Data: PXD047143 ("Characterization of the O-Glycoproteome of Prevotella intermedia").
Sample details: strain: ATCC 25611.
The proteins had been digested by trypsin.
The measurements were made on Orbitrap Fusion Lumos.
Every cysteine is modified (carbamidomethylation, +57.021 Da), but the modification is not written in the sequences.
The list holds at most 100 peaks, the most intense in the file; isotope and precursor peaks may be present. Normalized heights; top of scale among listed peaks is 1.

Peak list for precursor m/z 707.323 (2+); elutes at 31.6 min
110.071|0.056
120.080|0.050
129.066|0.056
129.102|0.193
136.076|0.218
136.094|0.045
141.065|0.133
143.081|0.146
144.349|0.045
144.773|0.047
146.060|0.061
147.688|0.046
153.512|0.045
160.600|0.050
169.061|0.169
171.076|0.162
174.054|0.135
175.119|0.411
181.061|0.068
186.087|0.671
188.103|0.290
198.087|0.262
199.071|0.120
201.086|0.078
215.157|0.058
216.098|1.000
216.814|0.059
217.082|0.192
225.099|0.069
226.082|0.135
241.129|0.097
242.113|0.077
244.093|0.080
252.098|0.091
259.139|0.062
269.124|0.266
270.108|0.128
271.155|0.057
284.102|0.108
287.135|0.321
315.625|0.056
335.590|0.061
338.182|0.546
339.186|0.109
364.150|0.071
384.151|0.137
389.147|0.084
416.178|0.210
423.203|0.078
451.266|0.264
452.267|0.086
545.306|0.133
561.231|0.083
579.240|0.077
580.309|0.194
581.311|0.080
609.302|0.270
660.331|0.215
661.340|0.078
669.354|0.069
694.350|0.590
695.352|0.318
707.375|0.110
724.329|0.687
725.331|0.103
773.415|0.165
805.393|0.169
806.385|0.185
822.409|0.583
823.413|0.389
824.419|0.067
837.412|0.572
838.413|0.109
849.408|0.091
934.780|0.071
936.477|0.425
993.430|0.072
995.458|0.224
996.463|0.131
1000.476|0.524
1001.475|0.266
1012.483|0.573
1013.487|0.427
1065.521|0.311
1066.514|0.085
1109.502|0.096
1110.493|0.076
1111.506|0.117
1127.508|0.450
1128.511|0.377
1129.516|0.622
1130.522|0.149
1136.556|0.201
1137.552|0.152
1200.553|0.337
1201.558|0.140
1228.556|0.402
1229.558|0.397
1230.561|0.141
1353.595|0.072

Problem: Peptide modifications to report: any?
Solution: Yes, the peptide bears oxidation to kynurenine on W5.

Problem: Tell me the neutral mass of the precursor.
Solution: 1412.631 Da, which is the difference m/z − 1.00728 multiplied by 2.

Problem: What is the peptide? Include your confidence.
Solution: ANTDW[+3.9949]QNEIYR (prob. 90%)

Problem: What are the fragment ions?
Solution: 136.076 -> Imm-Y, 169.061 -> b2-NH3, 175.119 -> y1, 186.087 -> b2, 259.139 -> a3, 269.124 -> b3-H2O, 270.108 -> b3-NH3, 287.135 -> b3, 338.182 -> y2, 339.186 -> y2 isotope, 384.151 -> b4-H2O, 451.266 -> y3, 452.267 -> y3 isotope, 580.309 -> y4, 581.311 -> y4 isotope, 694.350 -> y5, 695.352 -> y5 isotope, 822.409 -> y6, 823.413 -> y6 isotope, 824.419 -> y6 2nd isotope, 995.458 -> y7-NH3, 996.463 -> y7-NH3 isotope, 1012.483 -> y7, 1013.487 -> y7 isotope, 1109.502 -> y8-H2O, 1127.508 -> y8, 1128.511 -> y8 isotope, 1228.556 -> y9, 1229.558 -> y9 isotope, 1230.561 -> y9 2nd isotope